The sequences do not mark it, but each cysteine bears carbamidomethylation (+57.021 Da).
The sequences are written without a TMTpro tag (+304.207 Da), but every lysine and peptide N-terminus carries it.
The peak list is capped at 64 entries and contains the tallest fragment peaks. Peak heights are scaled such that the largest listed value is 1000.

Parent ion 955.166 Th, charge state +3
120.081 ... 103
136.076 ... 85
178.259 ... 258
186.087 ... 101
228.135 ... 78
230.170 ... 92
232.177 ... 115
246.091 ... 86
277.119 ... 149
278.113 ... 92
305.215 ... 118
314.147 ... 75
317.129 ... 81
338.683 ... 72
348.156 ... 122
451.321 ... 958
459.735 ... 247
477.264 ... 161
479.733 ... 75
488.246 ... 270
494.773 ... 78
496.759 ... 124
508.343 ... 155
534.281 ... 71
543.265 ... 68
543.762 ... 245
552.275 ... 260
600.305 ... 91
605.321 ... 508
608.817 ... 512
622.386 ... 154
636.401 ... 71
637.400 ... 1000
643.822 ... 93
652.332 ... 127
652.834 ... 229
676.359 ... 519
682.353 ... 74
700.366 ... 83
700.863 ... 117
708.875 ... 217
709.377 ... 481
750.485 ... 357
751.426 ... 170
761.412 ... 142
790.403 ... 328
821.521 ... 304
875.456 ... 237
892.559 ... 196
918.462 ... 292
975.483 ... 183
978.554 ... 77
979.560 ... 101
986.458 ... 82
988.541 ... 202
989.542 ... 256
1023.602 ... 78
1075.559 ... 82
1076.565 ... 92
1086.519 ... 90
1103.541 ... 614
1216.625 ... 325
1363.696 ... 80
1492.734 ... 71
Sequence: GDGAANQGQIFEAYNMAALWK, secure, 99%
Modifications: only the fixed ones
Formula: C116[13C]14H197N29[15N]4O37S
Cleavages seen: 17 of 20
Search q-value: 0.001
From protein: Pyruvate dehydrogenase E1 component subunit alpha, somatic form, mitochondrial (Pdha1, P35486)
Position in protein: 195-215
Species: Mus musculus
Observed mass: 2862.476 Da
Residues the ladder does not order: G1-D2, A13-N15
Peak identities:
120.081 → immonium F
136.076 → immonium Y
186.087 → AN internal
246.091 → NM internal
277.119 → FE internal
278.113 → YN internal
305.215 → intact tag
314.147 → ANQ internal
317.129 → NMA internal
348.156 → FEA internal
451.321 → y1
477.264 → b2
534.281 → b3
605.321 → b4
637.400 → y2
676.359 → b5
750.485 → y3
790.403 → b6
821.521 → y4
892.559 → y5
918.462 → b7
975.483 → b8
1023.602 → y6
1086.519 → b9-NH3
1103.541 → b9
1216.625 → b10
1363.696 → b11
1492.734 → b12

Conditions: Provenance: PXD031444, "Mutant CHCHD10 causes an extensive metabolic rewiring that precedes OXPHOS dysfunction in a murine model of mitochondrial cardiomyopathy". Sample origin: Mus musculus. Experimental condition: material: heart. Cleavage enzyme: trypsin. Instrument: Orbitrap Fusion Lumos (fragmentation by HCD).